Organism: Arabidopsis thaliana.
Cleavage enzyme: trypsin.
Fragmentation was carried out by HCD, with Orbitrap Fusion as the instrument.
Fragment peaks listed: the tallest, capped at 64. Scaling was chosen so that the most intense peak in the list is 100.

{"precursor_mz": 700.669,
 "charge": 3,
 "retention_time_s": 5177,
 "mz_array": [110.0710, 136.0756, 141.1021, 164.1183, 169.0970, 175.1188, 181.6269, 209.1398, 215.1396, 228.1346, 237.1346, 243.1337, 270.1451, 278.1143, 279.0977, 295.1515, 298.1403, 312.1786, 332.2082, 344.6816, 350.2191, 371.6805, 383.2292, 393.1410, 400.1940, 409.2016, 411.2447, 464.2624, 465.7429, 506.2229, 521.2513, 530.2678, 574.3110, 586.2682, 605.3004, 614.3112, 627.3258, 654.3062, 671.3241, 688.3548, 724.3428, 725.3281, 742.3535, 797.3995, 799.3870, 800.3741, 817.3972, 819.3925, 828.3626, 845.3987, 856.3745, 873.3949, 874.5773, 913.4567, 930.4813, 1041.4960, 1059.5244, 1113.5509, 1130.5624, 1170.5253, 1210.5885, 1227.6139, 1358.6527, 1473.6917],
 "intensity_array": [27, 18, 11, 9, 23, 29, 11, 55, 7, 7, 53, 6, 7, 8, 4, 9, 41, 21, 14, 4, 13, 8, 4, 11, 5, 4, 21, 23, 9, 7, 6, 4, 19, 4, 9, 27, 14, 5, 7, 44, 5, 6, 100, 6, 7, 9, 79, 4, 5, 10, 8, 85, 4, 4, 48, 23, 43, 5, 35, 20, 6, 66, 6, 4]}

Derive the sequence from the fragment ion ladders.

Precursor (3+) at m/z 700.669: neutral mass 2098.985 Da.

The y series goes from the C-terminus, and its starting value is water plus a proton (19.018):
y1 175.1188: +156.1010 = R
y2 312.1786: +137.0598 = H
y3 411.2447: +99.0661 = V
y4 574.3110: +163.0663 = Y
y5 688.3548: +114.0438 = N
y6 817.3972: +129.0424 = E
y7 930.4813: +113.0841 = L/I
y8 1059.5244: +129.0431 = E
y9 1130.5624: +71.0380 = A
y10 1227.6139: +97.0515 = P
y11 1358.6527: +131.0388 = M
y12 1473.6917: +115.0390 = D
From the last y ion up to MH+: 626.30 = a stretch that the mass alone does not identify

b ions: N-terminus first, starting mass one proton (1.007):
b2 237.1346: +236.1273 = a gap that could be H + V
b3 350.2191: +113.0845 = L/I
b4 464.2624: +114.0433 = N
b5 627.3258: +163.0634 = Y
b6 742.3535: +115.0277 = D
b7 873.3949: +131.0414 = M
b(n) 1170.5253: +297.1304 = a stretch that the mass alone does not identify

Sequence with mass gaps: {236.1273}LNYDMPAELENYVHR. L = Leu or Ile.

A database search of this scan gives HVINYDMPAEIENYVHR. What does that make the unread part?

236.1273 = HV (calculated 236.127)
The whole peptide comes to 2098.989 Da, against 2098.985 measured.

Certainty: 99%
Assigned peaks: immonium H = 110.0710, immonium Y = 136.0756, int(PA-CO) = 141.1021, int(PA) = 169.0970, y1+ = 175.1188, a2+ = 209.1398, int(EI-CO) = 215.1396, int(IN) = 228.1346, b2+ = 237.1346, int(EI) = 243.1337, int(NY) = 278.1143, int(YD) = 279.0977, y2-NH3+ = 295.1515, int(PAE) = 298.1403, y2+ = 312.1786, b3-H2O+ = 332.2082, y5++ = 344.6816, b3+ = 350.2191, b6++ = 371.6805, int(NYD) = 393.1410, y6-H2O++ = 400.1940, y6++ = 409.2016, y3+ = 411.2447, b4+ = 464.2624, y7++ = 465.7429, int(INYD) = 506.2229, b9++ = 521.2513, y8++ = 530.2678, y4+ = 574.3110, y10-H2O++ = 605.3004, y10++ = 614.3112, b5+ = 627.3258, int(PAEIEN) = 654.3062, y5-NH3+ = 671.3241, y5+ = 688.3548, b6-H2O+ = 724.3428, b6-NH3+ = 725.3281, b6+ = 742.3535, y6-H2O+ = 799.3870, y6-NH3+ = 800.3741, y6+ = 817.3972, a7+ = 845.3987, b7-NH3+ = 856.3745, b7+ = 873.3949, y7-NH3+ = 913.4567, y7+ = 930.4813, y8+ = 1059.5244, y9+ = 1130.5624, b10+ = 1170.5253, y10-NH3+ = 1210.5885, y10+ = 1227.6139, y11+ = 1358.6527, y12+ = 1473.6917